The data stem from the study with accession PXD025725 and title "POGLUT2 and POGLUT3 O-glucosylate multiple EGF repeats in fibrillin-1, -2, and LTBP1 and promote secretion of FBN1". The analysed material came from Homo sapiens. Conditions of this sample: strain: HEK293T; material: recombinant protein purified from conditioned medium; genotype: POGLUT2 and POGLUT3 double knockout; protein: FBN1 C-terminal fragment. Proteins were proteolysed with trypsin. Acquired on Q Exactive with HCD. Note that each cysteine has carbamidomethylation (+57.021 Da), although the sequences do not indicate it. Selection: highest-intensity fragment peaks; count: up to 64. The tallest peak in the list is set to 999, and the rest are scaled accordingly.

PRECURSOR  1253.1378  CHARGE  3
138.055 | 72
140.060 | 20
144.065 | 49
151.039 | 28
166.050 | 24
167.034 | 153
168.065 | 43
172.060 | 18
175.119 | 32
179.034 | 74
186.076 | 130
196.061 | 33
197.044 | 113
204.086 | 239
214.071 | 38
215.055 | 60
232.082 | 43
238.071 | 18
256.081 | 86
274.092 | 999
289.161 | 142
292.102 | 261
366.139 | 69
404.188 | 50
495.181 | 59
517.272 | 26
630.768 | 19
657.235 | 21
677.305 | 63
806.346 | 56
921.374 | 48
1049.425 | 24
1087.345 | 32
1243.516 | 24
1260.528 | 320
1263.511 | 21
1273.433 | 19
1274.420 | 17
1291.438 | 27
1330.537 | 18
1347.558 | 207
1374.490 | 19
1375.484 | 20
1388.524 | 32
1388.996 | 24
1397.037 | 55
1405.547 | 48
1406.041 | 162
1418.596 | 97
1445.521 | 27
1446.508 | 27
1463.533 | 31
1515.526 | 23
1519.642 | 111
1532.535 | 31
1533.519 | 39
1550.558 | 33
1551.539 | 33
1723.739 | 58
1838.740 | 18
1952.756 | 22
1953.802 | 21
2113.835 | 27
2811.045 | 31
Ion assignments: 138.055 is HexNAc fragment; 144.065 is HexNAc fragment; 168.065 is HexNAc-2H2O; 175.119 is y1; 186.076 is HexNAc-H2O; 204.086 is HexNAc; 274.092 is NeuAc-H2O; 289.161 is y2; 292.102 is NeuAc; 366.139 is HexHexNAc; 404.188 is y3; 517.272 is y4; 630.768 is y10++; 657.235 is HexHexNAcNeuAc; 677.305 is y5; 806.346 is y6; 921.374 is y7; 1049.425 is y8; 1087.345 is b9; 1243.516 is y10-NH3; 1260.528 is y10; 1273.433 is b11-H2O; 1274.420 is b11-NH3; 1291.438 is b11; 1330.537 is y11-NH3; 1347.558 is y11; 1405.547 is Y0++; 1418.596 is y12; 1445.521 is b13-H2O; 1446.508 is b13-NH3; 1463.533 is b13; 1519.642 is y13; 1532.535 is b14-H2O; 1533.519 is b14-NH3; 1550.558 is b14; 1723.739 is y15; 1838.740 is y16
Interpretation: GSYTCECNDGFTASPNQDECLDNR plus O-linked sugar of composition HexNAc1Hex1NeuAc2 (+947.323 Da), site not determined
Confidence in the match: fairly high, 90%
Measured neutral mass: 3756.392 Da